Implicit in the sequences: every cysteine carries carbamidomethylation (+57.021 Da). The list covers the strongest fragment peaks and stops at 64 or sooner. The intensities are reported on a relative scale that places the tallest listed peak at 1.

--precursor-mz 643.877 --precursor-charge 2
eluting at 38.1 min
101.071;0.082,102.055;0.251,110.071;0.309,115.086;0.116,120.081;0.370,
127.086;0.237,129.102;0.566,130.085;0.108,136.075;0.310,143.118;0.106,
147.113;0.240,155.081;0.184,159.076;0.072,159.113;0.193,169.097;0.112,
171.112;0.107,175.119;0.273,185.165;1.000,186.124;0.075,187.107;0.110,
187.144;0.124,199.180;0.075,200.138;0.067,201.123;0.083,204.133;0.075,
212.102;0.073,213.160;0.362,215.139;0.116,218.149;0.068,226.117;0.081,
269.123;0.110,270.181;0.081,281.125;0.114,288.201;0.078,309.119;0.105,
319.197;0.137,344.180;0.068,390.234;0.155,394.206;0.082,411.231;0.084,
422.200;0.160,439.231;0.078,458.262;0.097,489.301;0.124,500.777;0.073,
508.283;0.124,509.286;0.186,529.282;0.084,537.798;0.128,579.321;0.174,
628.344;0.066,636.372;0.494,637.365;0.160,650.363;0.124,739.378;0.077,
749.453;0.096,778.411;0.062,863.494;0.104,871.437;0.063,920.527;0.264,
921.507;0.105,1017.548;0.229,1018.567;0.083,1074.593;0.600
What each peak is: a2 = 185.165 | y11 = 1074.593 | y1-H2O = 129.102 | y6 = 636.372 | immonium F = 120.081 | b2 = 213.160 | y9 = 920.527 | y1 = 147.113 | internal-GP-CO = 127.086 | y10++ = 509.286 | internal-GP = 155.081 | y4 = 390.234 | y3 = 319.197 | y11++ = 537.798 | y5 = 489.301 | internal-PGN = 269.123 | y1-NH3 = 130.085 | internal-VA = 171.112 | internal-VA-CO = 143.118 | y8 = 863.494 | y7 = 749.453 | y11-NH3++ = 529.282 | y2-NH3 = 201.123 | b3 = 270.181 | y10-NH3++ = 500.777 | internal-GPG = 212.102 | y2 = 218.149 | y2-H2O = 200.138 | internal-PGNIFV = 628.344
Suggested sequence: IVGPGNIFVATAK, confident
Chemical formula: C60H99N15O16
Theoretical neutral mass: 1285.7394 Da
Bond coverage: 11 of 12
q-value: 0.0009
Species: Pseudoramibacter alactolyticus
Observed mass: 1285.739 Da

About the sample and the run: The study's record names Anaerostipes caccae and Pseudoramibacter alactolyticus. Recorded for this sample: material: cells; time: mid-exponential phase. The protease here was trypsin. Data were collected with HCD fragmentation on Q Exactive.